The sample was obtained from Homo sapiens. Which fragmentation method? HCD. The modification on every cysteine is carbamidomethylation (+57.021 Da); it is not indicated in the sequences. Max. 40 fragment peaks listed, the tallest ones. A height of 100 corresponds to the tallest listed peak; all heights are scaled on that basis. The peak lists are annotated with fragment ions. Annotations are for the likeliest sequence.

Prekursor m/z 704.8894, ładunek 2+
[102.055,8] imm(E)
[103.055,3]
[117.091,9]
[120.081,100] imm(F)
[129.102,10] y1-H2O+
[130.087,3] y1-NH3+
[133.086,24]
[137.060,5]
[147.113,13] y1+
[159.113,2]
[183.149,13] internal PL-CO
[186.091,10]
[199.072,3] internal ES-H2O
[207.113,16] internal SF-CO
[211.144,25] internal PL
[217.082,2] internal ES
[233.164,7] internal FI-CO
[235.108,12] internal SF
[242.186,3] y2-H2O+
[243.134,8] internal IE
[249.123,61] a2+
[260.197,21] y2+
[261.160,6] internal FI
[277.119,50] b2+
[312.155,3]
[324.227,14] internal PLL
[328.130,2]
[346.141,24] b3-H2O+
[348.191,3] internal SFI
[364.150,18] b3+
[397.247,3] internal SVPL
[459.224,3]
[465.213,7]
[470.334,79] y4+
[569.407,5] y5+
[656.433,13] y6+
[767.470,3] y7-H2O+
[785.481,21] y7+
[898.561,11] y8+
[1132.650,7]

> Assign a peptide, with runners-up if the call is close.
{"FESFIESVPLLK": 0.99}